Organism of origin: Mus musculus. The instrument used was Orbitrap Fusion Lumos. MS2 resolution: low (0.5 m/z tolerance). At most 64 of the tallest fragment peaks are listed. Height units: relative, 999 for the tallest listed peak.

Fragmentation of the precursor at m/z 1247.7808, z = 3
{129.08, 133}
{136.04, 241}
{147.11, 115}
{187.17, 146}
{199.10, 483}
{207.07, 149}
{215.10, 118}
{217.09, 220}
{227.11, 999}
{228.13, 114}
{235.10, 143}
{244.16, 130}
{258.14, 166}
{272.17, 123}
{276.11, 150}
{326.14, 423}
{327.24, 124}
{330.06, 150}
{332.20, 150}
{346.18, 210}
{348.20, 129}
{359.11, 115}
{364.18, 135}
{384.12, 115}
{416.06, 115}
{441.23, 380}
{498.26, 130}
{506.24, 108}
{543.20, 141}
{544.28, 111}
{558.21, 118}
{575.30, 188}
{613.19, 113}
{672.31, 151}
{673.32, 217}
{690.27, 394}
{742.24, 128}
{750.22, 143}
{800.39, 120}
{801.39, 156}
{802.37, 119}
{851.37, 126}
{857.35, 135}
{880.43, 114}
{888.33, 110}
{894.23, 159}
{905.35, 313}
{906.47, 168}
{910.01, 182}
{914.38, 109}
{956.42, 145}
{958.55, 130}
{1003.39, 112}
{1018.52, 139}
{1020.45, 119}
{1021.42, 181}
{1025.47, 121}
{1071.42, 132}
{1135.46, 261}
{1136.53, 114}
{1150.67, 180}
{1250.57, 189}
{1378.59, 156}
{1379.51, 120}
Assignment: FSEMM[Oxidation]DHMGGDEDVDLPEVDGADDDSQDS[Phospho]DDEK, tentative; alternatively FSEM[Oxidation]MDHMGGDEDVDLPEVDGADDDSQDS[Phospho]DDEK, doubtful; alternatively FSEMMDHM[Oxidation]GGDEDVDLPEVDGADDDSQDS[Phospho]DDEK, doubtful
The peaks do not settle the modification site.
Protein: Prostaglandin E synthase 3 (Ptges3, Q9R0Q7)
Residues: 123-155
Neutral mass: 3740.321 Da
Peak annotations (first sequence): 129.08 is y1-H2O, 147.11 is y1, 207.07 is a2, 217.09 is b2-H2O, 235.10 is b2, 258.14 is y2-H2O, 276.11 is y2, 364.18 is b3, 506.24 is y4, 575.30 is y5-H3PO4, 673.32 is y5, 690.27 is y6-H3PO4, 894.23 is b7, 905.35 is y8-H3PO4, 906.47 is y8-H3PO4 iso1, 910.01 is y17-H3PO4(2+) or y16(2+), 1003.39 is y8, 1020.45 is y9-H3PO4, 1025.47 is b8, 1135.46 is y10-H3PO4, 1136.53 is y10-H3PO4 iso1, 1378.59 is y13-H3PO4, 1379.51 is y13-H3PO4 iso1